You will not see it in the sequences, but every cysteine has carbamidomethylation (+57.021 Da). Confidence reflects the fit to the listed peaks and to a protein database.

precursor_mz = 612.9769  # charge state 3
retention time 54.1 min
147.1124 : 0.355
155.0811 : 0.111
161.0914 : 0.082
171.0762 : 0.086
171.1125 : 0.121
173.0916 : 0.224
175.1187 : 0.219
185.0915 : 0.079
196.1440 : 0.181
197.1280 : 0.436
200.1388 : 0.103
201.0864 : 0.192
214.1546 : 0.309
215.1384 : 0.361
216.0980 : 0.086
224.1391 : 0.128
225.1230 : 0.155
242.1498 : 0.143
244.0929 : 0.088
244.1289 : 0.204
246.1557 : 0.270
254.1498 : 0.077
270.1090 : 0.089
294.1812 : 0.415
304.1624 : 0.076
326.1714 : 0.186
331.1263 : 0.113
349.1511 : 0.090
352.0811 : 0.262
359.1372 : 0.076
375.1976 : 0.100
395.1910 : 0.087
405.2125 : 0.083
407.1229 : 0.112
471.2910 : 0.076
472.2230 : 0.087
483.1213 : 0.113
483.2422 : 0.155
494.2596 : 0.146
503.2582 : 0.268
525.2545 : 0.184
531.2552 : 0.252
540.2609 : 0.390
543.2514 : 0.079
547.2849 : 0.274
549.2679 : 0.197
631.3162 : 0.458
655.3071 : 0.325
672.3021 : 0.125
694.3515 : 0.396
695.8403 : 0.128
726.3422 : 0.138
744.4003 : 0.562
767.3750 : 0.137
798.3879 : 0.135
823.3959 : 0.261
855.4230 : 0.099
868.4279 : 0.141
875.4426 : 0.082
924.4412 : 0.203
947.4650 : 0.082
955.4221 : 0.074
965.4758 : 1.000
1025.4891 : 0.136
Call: QLTSQDAKPTCLAEFK, probability 0.99
Modifications: only the fixed ones
Elemental formula: C79H129N21O27S
Calculated monoisotopic mass: 1835.9087 Da
Intensity explained: 56%
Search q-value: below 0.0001
Observed mass: 1835.909 Da
Explained peaks:
965.4758: y8
631.3162: y11-H2O++
197.1280: int(LT-H2O)
294.1812: y2
215.1384: int(LT)
147.1124: y1
655.3071: b6-H2O
214.1546: a2
547.2849: y9++
173.0916: int(AE-CO)
201.0864: int(AE)
326.1714: b3-NH3
225.1230: b2-NH3
483.2422: y8++
494.2596: y4
242.1498: b2
868.4279: y7
726.3422: b7-H2O
767.3750: y6
798.3879: y14++
224.1391: b2-H2O
695.8403: y12-NH3++
672.3021: int(PTCLAE)
331.1263: int(SQD)
200.1388: int(AK)
855.4230: b8-NH3
244.0929: int(QD)
472.2230: int(PTCL)
216.0980: int(SQ)
405.2125: y3-H2O
947.4650: y8-H2O
359.1372: int(PTC)

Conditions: Sample origin: Homo sapiens. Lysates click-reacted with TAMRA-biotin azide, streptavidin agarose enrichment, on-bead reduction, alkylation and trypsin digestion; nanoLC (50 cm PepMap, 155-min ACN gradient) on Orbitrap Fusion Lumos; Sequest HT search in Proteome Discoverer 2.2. Experimental condition: strain: OSU-CLL; material: cells; treatment: alkyne-tagged analog 19; time: 2 h; extract: click-chemistry biotin azide streptavidin pull-down, tryptic digest. Protease used: trypsin. The instrument was Orbitrap Fusion Lumos, and the fragmentation method was HCD.